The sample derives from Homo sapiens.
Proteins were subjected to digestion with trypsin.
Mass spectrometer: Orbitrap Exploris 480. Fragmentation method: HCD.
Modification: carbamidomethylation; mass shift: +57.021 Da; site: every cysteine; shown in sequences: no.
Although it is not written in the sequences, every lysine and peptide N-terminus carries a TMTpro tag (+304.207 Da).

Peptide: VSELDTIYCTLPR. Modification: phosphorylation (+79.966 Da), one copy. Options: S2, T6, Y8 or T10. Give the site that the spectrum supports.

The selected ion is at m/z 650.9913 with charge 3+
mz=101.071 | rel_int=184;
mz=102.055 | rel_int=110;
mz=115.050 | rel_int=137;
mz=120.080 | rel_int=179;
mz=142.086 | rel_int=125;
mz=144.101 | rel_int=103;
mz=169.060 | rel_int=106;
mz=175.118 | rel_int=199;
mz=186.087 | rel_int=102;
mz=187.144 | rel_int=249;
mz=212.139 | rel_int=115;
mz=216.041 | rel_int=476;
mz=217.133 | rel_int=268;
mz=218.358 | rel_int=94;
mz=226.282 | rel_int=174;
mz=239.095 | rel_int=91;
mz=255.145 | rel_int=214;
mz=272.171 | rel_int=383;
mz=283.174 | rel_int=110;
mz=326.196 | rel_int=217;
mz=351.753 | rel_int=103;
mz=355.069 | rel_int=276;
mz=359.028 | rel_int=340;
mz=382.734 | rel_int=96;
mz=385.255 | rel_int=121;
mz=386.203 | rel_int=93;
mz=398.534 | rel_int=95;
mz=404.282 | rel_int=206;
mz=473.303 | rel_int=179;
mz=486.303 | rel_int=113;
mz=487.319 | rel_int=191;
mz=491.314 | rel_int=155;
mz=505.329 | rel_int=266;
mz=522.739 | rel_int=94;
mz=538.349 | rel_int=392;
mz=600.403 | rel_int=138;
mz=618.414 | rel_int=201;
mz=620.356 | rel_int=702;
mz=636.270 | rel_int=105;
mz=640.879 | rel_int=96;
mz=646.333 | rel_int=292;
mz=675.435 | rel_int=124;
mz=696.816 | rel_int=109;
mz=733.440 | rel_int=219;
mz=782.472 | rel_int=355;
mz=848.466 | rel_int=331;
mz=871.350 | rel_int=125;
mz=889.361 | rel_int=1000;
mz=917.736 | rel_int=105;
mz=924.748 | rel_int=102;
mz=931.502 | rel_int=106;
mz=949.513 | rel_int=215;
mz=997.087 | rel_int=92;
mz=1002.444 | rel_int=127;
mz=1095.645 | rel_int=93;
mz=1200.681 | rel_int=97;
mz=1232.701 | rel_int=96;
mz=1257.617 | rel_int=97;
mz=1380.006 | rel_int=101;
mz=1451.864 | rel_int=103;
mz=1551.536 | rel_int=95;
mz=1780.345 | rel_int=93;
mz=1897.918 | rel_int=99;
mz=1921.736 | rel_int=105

VSELDTIY[Phospho]CTLPR, with Y8 as the site. Supporting ion data: y6 at 889.361, b6 at 949.513 and y7 at 1002.444. Fit: Y8, not T6. ion(s): y4 at 486.303 and y5 at 646.333 | fits: Y8 | does not fit: T10. Localization to Y8 is in line with b3 at 620.356, b5 at 848.466 and y6 at 889.361; localization to S2 is not.

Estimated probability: 99%
Ion assignments: y1 at 175.118, y2 at 272.171, y3 at 385.255, y4 at 486.303, y5 at 646.333, y6 at 889.361, y7 at 1002.444, b1 at 404.282, b2 at 491.314, b3 at 620.356, b4 at 733.440, b5 at 848.466, b6 at 949.513, y2-NH3 at 255.145, y6-H2O at 871.350, b2-H2O at 473.303, b6-H2O at 931.502, immonium E at 102.055, immonium Y(ph) at 216.041